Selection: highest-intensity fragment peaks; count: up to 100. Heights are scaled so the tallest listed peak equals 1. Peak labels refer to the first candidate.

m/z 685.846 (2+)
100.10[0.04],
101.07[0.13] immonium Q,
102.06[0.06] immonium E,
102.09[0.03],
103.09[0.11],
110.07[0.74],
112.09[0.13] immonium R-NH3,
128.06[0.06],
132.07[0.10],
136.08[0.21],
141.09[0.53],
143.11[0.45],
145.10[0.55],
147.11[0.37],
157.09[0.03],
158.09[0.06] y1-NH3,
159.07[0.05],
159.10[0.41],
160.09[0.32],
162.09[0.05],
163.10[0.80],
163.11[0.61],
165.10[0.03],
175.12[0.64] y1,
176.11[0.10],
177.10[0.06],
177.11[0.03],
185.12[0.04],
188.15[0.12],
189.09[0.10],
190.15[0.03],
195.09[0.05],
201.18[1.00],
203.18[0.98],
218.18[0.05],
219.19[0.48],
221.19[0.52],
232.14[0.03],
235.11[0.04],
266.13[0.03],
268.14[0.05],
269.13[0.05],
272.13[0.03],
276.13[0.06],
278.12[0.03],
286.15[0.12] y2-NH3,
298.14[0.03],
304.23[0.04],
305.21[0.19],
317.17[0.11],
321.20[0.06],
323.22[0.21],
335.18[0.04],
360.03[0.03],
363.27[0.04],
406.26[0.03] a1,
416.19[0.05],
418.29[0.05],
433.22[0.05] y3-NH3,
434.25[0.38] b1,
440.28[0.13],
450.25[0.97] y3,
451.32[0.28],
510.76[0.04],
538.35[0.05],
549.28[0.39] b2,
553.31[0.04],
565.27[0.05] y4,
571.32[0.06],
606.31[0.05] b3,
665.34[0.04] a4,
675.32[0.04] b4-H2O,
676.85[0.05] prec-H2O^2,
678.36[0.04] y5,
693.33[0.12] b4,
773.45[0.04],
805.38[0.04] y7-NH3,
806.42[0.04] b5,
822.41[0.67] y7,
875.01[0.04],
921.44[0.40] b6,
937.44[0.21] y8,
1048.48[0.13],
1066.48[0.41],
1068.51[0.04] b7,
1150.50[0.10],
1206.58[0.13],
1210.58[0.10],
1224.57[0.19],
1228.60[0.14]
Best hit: [+304.2054]-EDGSLDFQR
Match probability: 99%
Theoretical neutral mass: 1369.6781 Da; Share of listed intensity explained: 28%; Bond coverage: 8 of 8; Precursor neutral mass: 1369.677 Da

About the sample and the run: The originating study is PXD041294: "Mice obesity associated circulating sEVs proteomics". The study asks how obesity changes the protein cargo of circulating small extracellular vesicles (sEVs) and how this affects breast cancer. Plasma sEVs from C57BL/6 mice fed a high fat diet or a matched control diet (4 female and 4 male each) were profiled by iTRAQ 8-plex quantitative proteomics, with all groups pooled into one labelled mixture. Experimental condition: organism: Mus musculus; strain: C57BL/6; material: circulating small extracellular vesicles from blood; extract: ultracentrifugation-purified small extracellular vesicles, tryptic peptides; diet: control diet and high fat diet samples mixed (iTRAQ). The peptides come from proteins digested with trypsin. Instrument for these spectra: Q Exactive.